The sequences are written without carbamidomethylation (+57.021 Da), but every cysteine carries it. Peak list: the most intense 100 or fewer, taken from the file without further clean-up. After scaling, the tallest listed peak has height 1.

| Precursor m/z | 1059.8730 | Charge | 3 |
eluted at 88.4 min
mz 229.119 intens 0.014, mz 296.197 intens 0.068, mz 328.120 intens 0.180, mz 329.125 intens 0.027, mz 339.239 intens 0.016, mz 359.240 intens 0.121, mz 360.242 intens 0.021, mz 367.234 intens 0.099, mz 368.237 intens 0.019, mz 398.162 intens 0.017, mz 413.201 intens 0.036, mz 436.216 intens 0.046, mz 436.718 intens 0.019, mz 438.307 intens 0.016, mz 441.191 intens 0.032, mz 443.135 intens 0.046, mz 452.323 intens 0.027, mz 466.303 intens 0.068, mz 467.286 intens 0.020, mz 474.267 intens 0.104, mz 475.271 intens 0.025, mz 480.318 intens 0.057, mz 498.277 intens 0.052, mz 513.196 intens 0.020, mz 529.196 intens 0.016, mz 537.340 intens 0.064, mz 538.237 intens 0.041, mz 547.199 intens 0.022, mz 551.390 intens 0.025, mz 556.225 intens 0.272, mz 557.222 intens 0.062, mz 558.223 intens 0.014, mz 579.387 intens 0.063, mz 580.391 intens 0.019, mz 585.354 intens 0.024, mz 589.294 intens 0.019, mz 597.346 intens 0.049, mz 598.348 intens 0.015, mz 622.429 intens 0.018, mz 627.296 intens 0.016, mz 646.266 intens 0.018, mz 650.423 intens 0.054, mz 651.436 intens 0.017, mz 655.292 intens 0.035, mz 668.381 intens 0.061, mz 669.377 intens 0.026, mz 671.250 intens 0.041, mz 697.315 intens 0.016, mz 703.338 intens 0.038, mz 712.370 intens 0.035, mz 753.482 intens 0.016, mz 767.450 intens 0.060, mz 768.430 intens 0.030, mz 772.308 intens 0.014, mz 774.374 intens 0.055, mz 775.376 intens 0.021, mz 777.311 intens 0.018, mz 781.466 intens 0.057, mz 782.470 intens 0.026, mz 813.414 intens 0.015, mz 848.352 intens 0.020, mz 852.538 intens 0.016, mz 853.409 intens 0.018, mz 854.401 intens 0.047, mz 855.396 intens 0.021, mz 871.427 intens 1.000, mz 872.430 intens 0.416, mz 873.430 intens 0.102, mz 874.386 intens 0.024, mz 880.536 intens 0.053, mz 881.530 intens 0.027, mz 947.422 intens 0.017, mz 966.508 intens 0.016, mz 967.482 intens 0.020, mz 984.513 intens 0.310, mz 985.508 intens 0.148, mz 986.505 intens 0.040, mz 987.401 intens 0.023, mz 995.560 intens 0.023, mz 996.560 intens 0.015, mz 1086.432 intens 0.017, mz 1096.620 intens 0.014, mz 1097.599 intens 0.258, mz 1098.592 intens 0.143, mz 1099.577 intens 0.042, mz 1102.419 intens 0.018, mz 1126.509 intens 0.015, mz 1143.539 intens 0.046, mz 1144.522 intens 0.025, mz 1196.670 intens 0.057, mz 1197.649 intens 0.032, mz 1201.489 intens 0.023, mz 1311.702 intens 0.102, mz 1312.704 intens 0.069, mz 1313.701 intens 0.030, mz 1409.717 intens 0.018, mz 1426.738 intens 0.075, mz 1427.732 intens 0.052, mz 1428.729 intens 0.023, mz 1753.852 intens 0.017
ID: LGIPVVAMVDTNTDPDDIDVIIPANDDAIR (confidence 0.99)
Modified residues: none; Theoretical neutral mass: 3176.5911 Da; Matched intensity: 73%; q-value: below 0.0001; Order not fixed by the main ion series: L1-V5, T11-T13, P15-D19, A28-R30
Fragment matches: 871.427 = y8, 872.430 = y8 iso1, 984.513 = y9, 556.225 = int(PDDID), 1097.599 = y10, 985.508 = y9 iso1, 359.240 = y3, 474.267 = y4, 1311.702 = b13, 873.430 = y8 iso2, 367.234 = int(GIPV), 1426.738 = b14, 1312.704 = b13 iso1, 296.197 = int(PVV), 579.387 = b6, 781.466 = b8, 480.318 = b5, 1196.670 = y11, 774.374 = y7, 650.423 = b7, 880.536 = b9, 498.277 = int(PVVAM), 1427.732 = b14 iso1, 597.346 = int(PVVAMV), 854.401 = y8-17, 436.216 = y8^2, 986.505 = y9 iso2, 703.338 = y6, 655.292 = int(PDDIDV), 1313.701 = b13 iso2, 452.323 = a5, 782.470 = b8 iso1, 475.271 = y4 iso1, 551.390 = a6, 1428.729 = b14 iso2, 995.560 = b10, 855.396 = y8-17 iso1, 360.242 = y3 iso1, 775.376 = y7 iso1, 967.482 = y9-17, 513.196 = int(PANDD), 368.237 = int(GIPV) iso1, 580.391 = b6 iso1, 589.294 = y5, 436.718 = y8^2 iso1, 853.409 = y8-18, 622.429 = a7, 966.508 = y9-18, 852.538 = a9, 598.348 = int(PVVAMV) iso1, 996.560 = b10 iso1, 229.119 = int(DI)

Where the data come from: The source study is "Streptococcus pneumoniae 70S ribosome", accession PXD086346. The sample was prepared from Streptococcus pneumoniae TIGR4. The study checks for ribosomal protein bL27 and its N-terminal processing in purified 70S ribosomes of Streptococcus pneumoniae. Ribosomes from wild-type TIGR4 are compared with those from a TIGR4 mutant lacking the Prp protease, one run each. Sample conditions: strain: TIGR4; material: purified 70S ribosome; extract: in-gel trypsin digest, three gel slices. Digested with trypsin. Which instrument? Q Exactive HF.